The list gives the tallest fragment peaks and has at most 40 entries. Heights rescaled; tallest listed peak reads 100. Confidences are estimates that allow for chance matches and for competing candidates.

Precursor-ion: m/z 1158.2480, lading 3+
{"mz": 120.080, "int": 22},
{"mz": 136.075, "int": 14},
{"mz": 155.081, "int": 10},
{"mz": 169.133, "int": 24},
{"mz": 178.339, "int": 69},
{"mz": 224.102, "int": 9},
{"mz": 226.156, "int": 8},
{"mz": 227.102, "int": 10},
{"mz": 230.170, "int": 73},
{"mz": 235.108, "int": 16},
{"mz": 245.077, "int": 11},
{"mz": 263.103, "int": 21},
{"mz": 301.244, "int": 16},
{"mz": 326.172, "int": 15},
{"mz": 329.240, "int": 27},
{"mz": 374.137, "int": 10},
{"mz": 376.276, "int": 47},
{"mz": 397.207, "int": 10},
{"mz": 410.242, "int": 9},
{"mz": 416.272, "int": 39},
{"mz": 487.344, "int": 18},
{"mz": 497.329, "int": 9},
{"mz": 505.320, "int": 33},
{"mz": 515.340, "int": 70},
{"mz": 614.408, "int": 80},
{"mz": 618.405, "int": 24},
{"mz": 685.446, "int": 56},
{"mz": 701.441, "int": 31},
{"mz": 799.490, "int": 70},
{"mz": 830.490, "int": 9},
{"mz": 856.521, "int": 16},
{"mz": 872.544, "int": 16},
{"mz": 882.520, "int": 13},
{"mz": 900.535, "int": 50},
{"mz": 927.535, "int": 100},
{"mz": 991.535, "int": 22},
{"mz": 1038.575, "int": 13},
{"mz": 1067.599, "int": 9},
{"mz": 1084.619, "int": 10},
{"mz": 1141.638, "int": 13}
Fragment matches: immonium F 120.080; immonium Y 136.075; internal GP 155.081; internal PE 227.102; cleaved tag 230.170; internal FD-CO 235.108; internal DE 245.077; internal FD 263.103; a1 301.244; internal PVE 326.172; b1 329.240; internal PEM(+15.99) 374.137; y1 376.276; internal PVEA 397.207; b2 416.272; a3 487.344; b3-H2O 497.329; y2 505.320; b3 515.340; b4 614.408; y3 618.405; b5 685.446; y4-CH4SO 701.441; b6 799.490; y5-CH4SO 830.490; a7 872.544; b7-H2O 882.520; b7 900.535; y6-CH4SO 927.535; y6 991.535; b9-NH3 1067.599; b9 1084.619; b10 1141.638
Proposed peptide: (+229.16)-VSVVANTPSGPVEAFDFDEYQPEM(+15.99)LEK(+229.16) - 99%
Modified residues: a TMT 6/10/11-plex tag on the N-terminus, oxidation on M24 and a TMT 6/10/11-plex tag on K27 | Elemental formula: C150[13C]8H240N32[15N]2O51S | Precursor mass error: +1.7 ppm | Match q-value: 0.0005 | Protein: Collagen alpha-3(VI) chain (COL6A3, P12111) | Residues: 1887-1913 | Protein's organism: Homo sapiens | Precursor neutral mass: 3471.722 Da | Order taken from the database: P8-S9, P11-Q21, P22-M24

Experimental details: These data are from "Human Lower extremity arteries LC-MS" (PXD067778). Biological source: Homo sapiens. Conditions of this sample: material: lower extremity artery. The digest was prepared with trypsin. Spectra were recorded on TripleTOF 5600 using HCD fragmentation.